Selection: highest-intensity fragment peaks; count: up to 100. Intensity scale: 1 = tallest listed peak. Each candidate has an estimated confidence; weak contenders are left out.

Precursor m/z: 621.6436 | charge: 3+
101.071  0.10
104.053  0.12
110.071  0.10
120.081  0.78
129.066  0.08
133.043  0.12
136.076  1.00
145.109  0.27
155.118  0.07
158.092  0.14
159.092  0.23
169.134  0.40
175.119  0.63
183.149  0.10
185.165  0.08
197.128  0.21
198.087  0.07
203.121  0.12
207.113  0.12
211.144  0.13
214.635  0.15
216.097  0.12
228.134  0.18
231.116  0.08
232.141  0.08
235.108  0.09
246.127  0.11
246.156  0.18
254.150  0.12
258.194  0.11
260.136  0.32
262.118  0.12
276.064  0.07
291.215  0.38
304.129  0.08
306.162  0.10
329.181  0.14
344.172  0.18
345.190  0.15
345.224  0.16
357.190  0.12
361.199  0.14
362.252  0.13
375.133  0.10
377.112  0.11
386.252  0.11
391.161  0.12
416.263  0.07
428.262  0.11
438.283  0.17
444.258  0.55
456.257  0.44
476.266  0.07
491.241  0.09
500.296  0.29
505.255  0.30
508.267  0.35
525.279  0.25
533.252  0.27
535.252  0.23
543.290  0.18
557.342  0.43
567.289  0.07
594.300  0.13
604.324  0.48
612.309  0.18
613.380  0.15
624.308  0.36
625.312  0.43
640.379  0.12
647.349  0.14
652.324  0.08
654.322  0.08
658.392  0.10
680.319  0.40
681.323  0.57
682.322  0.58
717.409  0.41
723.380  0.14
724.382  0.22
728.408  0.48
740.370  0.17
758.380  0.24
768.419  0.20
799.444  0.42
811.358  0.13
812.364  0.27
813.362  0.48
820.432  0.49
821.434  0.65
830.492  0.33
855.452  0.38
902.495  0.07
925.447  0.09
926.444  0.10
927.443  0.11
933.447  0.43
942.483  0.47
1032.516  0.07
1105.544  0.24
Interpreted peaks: imm(Q) 101.071, imm(F) 120.081, imm(Y) 136.076, cleaved tag 145.109, y1-NH3 158.092, imm(W) 159.092, y1 175.119, a1 232.141, y3-NH3 2+ 246.127, b1 260.136, y2-NH3 344.172, b2 357.190, y2 361.199, a3 428.262, b3 456.257, y3-NH3 491.241, y3 508.267, b4-H2O 525.279, b4 543.290, y4-NH3 604.324, b5-H2O 612.309, b6-H2O 740.370, b6 758.380, y5 768.419, y6 855.452, y7 942.483, y8 1105.544
Best candidate: [iTRAQ4plex]-DPVSSQYSSFLFWR (confidence 99%)
Chemical formula: C85[13C]3H123N20[15N]O24; Monoisotopic mass: 1861.9121 Da; Error: -1.7 ppm; Intensity explained: 34%; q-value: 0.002; Protein match: Protein AF1q (Mllt11, P97783); Protein's organism: Mus musculus; Measured neutral mass: 1861.909 Da; Order taken from the database: S5-Q6, F10-L11

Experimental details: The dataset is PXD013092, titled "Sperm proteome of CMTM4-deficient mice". Sample species: Mus musculus. The sample: material: sperm; itraq mix: Cmtm4 knockout and wild type. Digestion protease: trypsin. Acquisition was done on Q Exactive.